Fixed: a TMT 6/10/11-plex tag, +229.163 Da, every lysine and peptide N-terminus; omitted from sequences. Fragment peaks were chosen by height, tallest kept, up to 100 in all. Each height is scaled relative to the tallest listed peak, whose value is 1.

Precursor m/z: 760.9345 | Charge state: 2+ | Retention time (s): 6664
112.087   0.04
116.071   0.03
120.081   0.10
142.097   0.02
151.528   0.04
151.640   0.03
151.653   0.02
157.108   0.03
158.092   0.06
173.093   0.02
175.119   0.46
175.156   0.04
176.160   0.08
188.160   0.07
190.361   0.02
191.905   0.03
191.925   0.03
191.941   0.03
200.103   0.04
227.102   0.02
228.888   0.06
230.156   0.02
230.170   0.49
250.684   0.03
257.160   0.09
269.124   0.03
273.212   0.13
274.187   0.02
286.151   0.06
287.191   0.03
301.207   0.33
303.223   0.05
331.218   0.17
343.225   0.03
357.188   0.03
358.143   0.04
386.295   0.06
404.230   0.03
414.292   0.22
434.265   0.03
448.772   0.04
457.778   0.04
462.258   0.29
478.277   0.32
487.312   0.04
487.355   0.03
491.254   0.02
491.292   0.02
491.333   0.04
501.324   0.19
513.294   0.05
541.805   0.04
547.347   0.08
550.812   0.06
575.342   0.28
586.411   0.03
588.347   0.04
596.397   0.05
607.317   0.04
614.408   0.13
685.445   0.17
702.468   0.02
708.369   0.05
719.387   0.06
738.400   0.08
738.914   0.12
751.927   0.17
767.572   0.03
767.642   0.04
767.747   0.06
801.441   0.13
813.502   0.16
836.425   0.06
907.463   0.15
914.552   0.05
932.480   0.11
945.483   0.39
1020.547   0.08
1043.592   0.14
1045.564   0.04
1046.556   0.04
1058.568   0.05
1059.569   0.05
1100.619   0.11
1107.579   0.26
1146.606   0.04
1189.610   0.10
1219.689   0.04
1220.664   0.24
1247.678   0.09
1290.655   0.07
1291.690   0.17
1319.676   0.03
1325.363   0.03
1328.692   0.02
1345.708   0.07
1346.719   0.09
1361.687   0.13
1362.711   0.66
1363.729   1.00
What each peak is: 175.119 (y1 +R); 274.187 (y2 +V); 478.277 (y4 +GF); 607.317 (y5 +E); 708.369 (y6 +T); 836.425 (y7 +Q); 907.463 (y8 +A); 1020.547 (y9 +L); 1107.579 (y10 +S); 1220.664 (y11 +L); 301.207 (b1 +A); 414.292 (b2 +L); 501.324 (b3 +S); 614.408 (b4 +L); 685.445 (b5 +A); 813.502 (b6 +Q); 914.552 (b7 +T); 1043.592 (b8 +E); 1100.619 (b9 +G); 1247.678 (b10 +F); 157.108 (y1-H2O); 158.092 (y1-NH3); 257.160 (y2-NH3); 404.230 (y3-NH3); 596.397 (b4-H2O); 273.212 (a1); 386.295 (a2); 586.411 (a4); 1219.689 (a10); 751.927 (prec-H2O++); 112.087 (imm(R-NH3)); 120.081 (imm(F)); 230.170 (intact tag)
Suggested sequence: ALSLAQTEGFVR (very strong)
Modified residues: only the fixed ones | Precursor error: -1.1 ppm | Share of listed intensity explained: 44% | Bonds covered: 11 of 11 | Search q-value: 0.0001 | Observed mass: 1519.854 Da

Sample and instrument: The sample was obtained from Lacticaseibacillus rhamnosus. Proteolytic enzyme: trypsin. Fragmentation | HCD.